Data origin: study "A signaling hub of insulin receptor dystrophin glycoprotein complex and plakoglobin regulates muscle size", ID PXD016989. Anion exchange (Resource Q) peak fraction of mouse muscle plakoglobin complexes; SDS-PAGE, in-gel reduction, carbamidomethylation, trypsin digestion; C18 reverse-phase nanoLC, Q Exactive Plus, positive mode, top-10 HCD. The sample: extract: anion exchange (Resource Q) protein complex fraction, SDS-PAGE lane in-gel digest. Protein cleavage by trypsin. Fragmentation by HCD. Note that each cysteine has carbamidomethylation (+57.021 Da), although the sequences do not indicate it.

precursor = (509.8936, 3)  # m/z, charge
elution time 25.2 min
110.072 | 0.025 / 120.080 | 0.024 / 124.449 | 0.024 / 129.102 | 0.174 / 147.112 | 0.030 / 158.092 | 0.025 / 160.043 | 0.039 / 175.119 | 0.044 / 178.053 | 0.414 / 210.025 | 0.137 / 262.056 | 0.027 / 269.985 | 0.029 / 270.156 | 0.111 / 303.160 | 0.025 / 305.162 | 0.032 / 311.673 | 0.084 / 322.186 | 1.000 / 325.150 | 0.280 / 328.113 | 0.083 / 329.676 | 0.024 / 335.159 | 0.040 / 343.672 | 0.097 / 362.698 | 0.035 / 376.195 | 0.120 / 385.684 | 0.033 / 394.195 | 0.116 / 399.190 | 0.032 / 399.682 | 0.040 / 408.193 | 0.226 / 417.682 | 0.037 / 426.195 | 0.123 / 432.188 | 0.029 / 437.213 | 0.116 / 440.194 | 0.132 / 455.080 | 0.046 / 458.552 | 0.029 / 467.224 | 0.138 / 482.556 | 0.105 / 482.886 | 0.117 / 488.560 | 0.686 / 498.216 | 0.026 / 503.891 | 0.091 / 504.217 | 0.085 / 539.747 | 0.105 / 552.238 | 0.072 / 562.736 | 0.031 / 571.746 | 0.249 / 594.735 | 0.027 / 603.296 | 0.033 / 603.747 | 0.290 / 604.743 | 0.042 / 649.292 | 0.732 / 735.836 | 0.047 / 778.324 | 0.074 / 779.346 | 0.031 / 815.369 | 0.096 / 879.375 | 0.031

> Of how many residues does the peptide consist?
Residue count: 12.

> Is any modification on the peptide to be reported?
Yes. Mods: oxidation on M5 and oxidation on M6.

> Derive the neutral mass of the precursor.
First m/z − 1.00728, then × 3: 1526.659 Da.

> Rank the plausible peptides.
{"KRNGM(ox)M(ox)EPDDFR": "99%"}

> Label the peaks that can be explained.
- y1, 175.119
- y2, 322.186
- y3, 437.213
- y4, 552.238
- y5, 649.292
- y5 2+, 325.150
- y6, 778.324
- b5, 603.296
- b7, 879.375
- b7 2+, 440.194
- b10 2+, 603.747
- y1-NH3, 158.092
- y2-NH3, 305.162
- b10-H2O 2+, 594.735
- parent-CH4SO 3+, 488.560
- parent-H2O 3+, 503.891
- parent-NH3 3+, 504.217
- internal-PDD, 328.113
- imm(F), 120.080

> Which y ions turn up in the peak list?
y1, y2, y3, y4, y5 and y6.

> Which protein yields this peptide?
Alpha-actinin-3 (Actn3, O88990), residues 774 to 785.

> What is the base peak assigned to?
That's y2 at m/z 322.186, in other words the last 2 residues (FR), charge 1+.